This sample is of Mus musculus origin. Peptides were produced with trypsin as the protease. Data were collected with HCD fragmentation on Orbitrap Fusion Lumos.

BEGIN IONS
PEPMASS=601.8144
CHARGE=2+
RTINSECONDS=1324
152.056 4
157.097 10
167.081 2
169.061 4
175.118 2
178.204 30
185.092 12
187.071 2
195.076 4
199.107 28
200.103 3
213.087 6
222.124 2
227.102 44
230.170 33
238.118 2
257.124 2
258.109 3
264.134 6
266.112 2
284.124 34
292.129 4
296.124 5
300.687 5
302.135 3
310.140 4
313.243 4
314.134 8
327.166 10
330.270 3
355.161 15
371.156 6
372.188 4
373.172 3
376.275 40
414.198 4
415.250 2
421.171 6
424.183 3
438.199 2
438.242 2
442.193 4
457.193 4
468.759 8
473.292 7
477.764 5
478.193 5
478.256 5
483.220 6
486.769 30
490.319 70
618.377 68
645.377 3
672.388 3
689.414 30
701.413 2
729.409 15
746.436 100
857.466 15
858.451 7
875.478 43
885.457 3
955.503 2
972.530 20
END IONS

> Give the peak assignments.
y(1) +K[+229.1629] 376.275; y(2) +N 490.319; y(3) +Q 618.377; y(4) +A 689.414; y(5) +G 746.436; y(6) +E 875.478; y(6) 2+ 438.242; y(7) +P 972.530; y(7) 2+ 486.769; b(4) 457.193; y(2)-NH3 473.292; y(4)-NH3 672.388; y(5)-NH3 729.409; y(6)-H2O 857.466; y(6)-NH3 858.451; y(7)-NH3 955.503; y(7)-H2O 2+ 477.764; y(7)-NH3 2+ 478.256; b(2)-H2O 213.087; b(3)-H2O 310.140; int. SP-CO 157.097; int. SP-H2O 167.081; int. EG-H2O 169.061; int. SP 185.092; int. EG 187.071; int. PE-CO 199.107; int. AQ 200.103; int. PE 227.102; int. GAQ 257.124; int. EGA 258.109; int. PEG-H2O 266.112; int. PEG 284.124; int. SPE-H2O 296.124; int. SPE 314.134; int. PEGA 355.161; int. SPEG 371.156; int. PEGAQ 483.220; intact tag 230.170

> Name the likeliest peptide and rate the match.
[+42.0106]-TSPEGAQNK[+229.1629], very high

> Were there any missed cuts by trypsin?
It has none.